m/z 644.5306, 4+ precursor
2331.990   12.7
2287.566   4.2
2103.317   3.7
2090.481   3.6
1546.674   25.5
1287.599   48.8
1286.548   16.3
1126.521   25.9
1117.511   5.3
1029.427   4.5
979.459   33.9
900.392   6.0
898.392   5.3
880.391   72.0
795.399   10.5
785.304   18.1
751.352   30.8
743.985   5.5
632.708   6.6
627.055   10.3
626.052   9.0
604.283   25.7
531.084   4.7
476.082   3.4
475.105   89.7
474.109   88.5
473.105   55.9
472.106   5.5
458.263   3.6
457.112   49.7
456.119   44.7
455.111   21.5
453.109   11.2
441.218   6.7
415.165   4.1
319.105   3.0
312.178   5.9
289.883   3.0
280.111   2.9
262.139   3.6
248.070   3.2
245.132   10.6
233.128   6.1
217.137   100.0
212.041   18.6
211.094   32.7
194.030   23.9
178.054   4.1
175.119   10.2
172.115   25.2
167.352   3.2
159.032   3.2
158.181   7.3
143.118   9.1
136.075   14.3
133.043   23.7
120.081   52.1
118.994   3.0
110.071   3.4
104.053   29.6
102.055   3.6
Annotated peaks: imm. E at 102.055, imm. M at 104.053, imm. H at 110.071, imm. F at 120.081, imm. C(cam) at 133.043, imm. Y at 136.075, y1 at 175.119, a2 at 217.137, b2 at 245.132, y2 at 312.178, y3 at 441.218, y4 at 604.283, y17+++ at 743.985, y5 at 751.352, y6 at 880.391, y7 at 979.459, b9 at 1029.427, y8 at 1126.521, y9 at 1286.548, y11 at 1546.674
Candidate: MITEHTSNDPYC(cam)FVEFYEHR
Probability correct: 0.99
Chemical formula: C114H159N29O36S2; Precursor error: -0.4 ppm; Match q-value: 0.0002; From protein: Nucleolysin TIAR (TIAL1, Q01085); Residues the ladder does not order: M1-I2, E4-D9, P10-Y11

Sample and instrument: Sample source (organism): Homo sapiens. Recorded for this sample: strain: HEK293; material: nuclear extract; extract: biotinylated RNA oligonucleotide pull-down. Proteolytic enzyme: trypsin. Acquisition was done on Q Exactive. Where isotope peaks gave a fragment's charge, it was converted to its singly charged m/z.